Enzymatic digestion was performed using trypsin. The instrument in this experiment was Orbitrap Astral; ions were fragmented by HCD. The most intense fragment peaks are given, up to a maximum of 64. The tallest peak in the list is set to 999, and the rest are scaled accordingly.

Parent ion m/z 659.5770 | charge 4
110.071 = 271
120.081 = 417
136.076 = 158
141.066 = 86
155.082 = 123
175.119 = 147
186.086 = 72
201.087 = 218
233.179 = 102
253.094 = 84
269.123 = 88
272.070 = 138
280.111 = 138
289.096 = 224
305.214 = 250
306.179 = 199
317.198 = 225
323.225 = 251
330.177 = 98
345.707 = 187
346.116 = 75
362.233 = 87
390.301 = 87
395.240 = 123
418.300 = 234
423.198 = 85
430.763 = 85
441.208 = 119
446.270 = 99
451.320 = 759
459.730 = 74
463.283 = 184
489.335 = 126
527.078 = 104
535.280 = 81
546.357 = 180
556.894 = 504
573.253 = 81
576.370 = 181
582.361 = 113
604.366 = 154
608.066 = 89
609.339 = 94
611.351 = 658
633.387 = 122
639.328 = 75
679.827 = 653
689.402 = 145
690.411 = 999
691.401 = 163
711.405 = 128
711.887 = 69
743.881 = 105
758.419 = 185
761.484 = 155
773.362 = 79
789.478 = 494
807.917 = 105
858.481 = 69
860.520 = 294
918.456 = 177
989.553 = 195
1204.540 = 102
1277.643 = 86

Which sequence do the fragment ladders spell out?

For the precursor at m/z 659.5770 in charge state 4+, the neutral mass is 2634.279 Da.

The y series goes from the C-terminus, and its starting value is water plus a proton (19.018):
y1 451.320: +432.302 = K(+304.21)
y2 611.351: +160.031 = C(+57.02)
y3 758.419: +147.068 = F
y4 918.456: +160.037 = C(+57.02)
From the final y ion to the whole peptide (MH+): 1716.83 = an unresolved gap

For the b series, read from the N-terminus and start from a proton (1.007):
b1 362.233: +361.226 = G with the terminal +304.21
b2 463.283: +101.050 = T
b3 576.370: +113.087 = L/I
b4 633.387: +57.017 = G
b5 690.411: +57.024 = G
b6 789.478: +99.067 = V
b7 860.520: +71.042 = A
b8 989.553: +129.033 = E
b10 1277.643: +288.090 = a gap consistent with C(+57.02) + Q

Across the two ladders, b 1277.643 to the complement of y 918.456: 440.19 = an unresolved gap

Together the steps give [TMTpro]-GTLGGVAE[gap 288.090][gap 440.19]C[Carbamidomethyl]FC[Carbamidomethyl]K[TMTpro], with each open stretch written as its mass. Any L could be I.

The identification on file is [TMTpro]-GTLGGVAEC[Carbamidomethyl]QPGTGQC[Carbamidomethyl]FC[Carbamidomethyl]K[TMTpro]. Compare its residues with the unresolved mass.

C[Carbamidomethyl]Q weighs 288.089, for the gap of 288.090.
PGTGQ weighs 440.202, for the gap of 440.19.
The whole peptide comes to 2634.285 Da, against 2634.279 measured.

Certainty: 99%
Assigned peaks:
451.320 → y1
611.351 → y2
306.179 → y2^2+
758.419 → y3
918.456 → y4
459.730 → y4^2+
679.827 → y9^2+
362.233 → b1
463.283 → b2
576.370 → b3
633.387 → b4
690.411 → b5
789.478 → b6
860.520 → b7
989.553 → b8
1277.643 → b10
761.484 → a6
155.082 → int(PG)
186.086 → int(GQ)
201.087 → int(AE)
289.096 → int(C[Carbamidomethyl]Q)
346.116 → int(GQC[Carbamidomethyl])
441.208 → int(PGTGQ)
120.081 → immonium F
305.214 → whole tag